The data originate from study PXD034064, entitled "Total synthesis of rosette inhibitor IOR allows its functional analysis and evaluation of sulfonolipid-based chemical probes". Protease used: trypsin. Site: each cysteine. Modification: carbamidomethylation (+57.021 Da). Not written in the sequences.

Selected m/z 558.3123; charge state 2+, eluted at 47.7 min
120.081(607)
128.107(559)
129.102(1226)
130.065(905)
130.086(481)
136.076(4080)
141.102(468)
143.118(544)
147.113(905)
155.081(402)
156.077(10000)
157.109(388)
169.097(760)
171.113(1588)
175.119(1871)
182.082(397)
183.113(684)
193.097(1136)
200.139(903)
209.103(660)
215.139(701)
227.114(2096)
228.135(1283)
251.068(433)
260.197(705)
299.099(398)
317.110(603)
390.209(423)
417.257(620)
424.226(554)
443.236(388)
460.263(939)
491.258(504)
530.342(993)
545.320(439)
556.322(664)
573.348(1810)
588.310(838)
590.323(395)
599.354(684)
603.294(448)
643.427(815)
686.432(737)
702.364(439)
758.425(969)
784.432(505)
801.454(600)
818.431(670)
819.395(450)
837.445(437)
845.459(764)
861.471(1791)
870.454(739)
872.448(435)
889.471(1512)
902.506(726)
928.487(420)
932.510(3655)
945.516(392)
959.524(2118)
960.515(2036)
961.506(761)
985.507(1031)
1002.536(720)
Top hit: LGGSDILNK[Carbamyl]R (90%)
Modified residues: carbamylation on K9; Molecular formula: C46H82N16O16; Calculated monoisotopic mass: 1114.6095 Da; Precursor mass error: +0.5 ppm; Explained intensity: 23%; Bonds covered: 8 of 9; Protein: Membrane protein (GCM10007049_26350, A0A918Q4Q4); Protein's organism: Echinicola pacifica
Fragment ions: [(175.119, "y(1)"), (573.348, "y(4)"), (171.113, "b(2)"), (228.135, "b(3)"), (985.507, "y(9)-NH3"), (460.263, "y(3)"), (200.139, "a(3)"), (686.432, "y(5)"), (1002.536, "y(9)"), (556.322, "y(4)-NH3"), (317.110, "internal-GGSD"), (801.454, "y(6)"), (143.118, "a(2)"), (784.432, "y(6)-NH3"), (928.487, "y(8)-NH3"), (945.516, "y(8)"), (157.109, "y(1)-H2O"), (443.236, "y(3)-NH3")]